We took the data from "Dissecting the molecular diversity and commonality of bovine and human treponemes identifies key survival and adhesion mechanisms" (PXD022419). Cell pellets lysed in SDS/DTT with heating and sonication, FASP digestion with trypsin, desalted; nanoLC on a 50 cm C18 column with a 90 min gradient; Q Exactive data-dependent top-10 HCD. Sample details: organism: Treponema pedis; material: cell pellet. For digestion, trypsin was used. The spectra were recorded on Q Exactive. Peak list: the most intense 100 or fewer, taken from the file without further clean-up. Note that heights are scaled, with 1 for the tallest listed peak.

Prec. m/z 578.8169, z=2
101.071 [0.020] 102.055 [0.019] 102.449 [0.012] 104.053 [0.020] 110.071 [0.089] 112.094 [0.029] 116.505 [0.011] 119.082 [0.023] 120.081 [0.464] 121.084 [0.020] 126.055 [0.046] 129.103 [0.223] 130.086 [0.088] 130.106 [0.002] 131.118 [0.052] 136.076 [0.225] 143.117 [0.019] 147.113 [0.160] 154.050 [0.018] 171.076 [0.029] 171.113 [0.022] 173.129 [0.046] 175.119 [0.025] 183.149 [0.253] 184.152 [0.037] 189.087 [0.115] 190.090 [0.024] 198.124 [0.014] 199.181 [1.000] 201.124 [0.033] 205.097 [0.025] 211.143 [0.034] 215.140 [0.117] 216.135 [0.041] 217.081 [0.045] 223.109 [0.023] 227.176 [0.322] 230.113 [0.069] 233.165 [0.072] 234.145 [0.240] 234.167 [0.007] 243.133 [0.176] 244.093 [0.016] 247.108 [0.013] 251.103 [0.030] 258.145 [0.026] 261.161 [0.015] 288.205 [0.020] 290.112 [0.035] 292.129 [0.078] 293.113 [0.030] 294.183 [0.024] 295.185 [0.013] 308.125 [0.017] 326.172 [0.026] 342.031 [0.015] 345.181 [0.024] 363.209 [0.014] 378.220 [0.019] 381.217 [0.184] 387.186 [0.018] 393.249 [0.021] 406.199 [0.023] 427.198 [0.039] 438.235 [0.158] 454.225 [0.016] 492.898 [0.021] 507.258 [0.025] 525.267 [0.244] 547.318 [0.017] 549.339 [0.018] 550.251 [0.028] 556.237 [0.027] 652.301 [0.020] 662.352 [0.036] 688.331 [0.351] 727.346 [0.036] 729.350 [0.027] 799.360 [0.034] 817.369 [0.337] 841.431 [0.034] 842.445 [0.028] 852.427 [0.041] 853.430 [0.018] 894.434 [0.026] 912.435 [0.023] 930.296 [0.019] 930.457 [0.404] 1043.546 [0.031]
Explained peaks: {"147.11": "y(1)+ +K", "234.15": "y(2)+ +S", "381.22": "y(3)+ +F", "438.24": "y(4)+ +G", "525.27": "y(5)+ +S", "688.33": "y(6)+ +Y", "817.37": "y(7)+ +E", "930.46": "y(8)+ +I", "1043.55": "y(9)+ +I", "227.18": "b(2)+ +II", "129.10": "y(1)-H2O+", "130.09": "y(1)-NH3+", "216.14": "y(2)-H2O+", "507.26": "y(5)-H2O+", "799.36": "y(7)-H2O+", "199.18": "a(2)+", "205.10": "int GF", "215.14": "int IE-CO", "223.11": "int YS-CO", "243.13": "int IE", "251.10": "int YS", "290.11": "int YSG-H2O", "292.13": "int SGF", "293.11": "int EY", "308.13": "int YSG", "406.20": "int IEY", "102.06": "immonium E", "120.08": "immonium F", "136.08": "immonium Y", "121.08": "immonium F 13C", "130.11": "y(1)-H2O+ 13C"}
Possible identities: {"IIIEYSGFSK": "very strong, 99%"}
Calculated mass: 1155.6176 Da; Matched intensity: 73%; Cleavages seen: 9 of 9; Protein: Uncharacterized protein (TPE_1919, S6A0W0); Stretches of unproven order: none